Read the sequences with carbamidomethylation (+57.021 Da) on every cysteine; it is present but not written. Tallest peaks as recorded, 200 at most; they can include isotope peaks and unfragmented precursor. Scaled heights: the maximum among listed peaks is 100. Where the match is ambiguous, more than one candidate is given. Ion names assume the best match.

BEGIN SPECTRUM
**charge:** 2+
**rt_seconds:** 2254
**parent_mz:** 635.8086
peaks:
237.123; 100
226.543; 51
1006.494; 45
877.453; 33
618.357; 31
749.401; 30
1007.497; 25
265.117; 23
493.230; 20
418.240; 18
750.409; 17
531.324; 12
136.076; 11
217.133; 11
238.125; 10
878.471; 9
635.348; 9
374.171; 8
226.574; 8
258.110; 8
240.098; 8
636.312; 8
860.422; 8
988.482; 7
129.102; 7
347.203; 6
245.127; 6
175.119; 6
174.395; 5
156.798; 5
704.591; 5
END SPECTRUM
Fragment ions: y1 at 175.119; y3 at 347.203; y4 at 418.240; y5 at 531.324; y6 at 618.357; y7 at 749.401; y8 at 877.453; y9 at 1006.494; b2 at 265.117; y8-NH3 at 860.422; y9-H2O at 988.482; a2 at 237.123; internal EQ-H2O at 240.098; internal EQ at 258.110; imm(Y) at 136.076; a2 13C at 238.125; y7 13C at 750.409; y9 13C at 1007.497
Match: TYEQMSLATAR [very strong, 99%]
PTMs: none | Chemical formula: C53H87N15O19S | Error: +0.2 ppm | Explained intensity: 72%

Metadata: Sample organism: Fomitopsis pinicola. The sample was digested using trypsin. Instrument for these spectra: Orbitrap Exploris 480.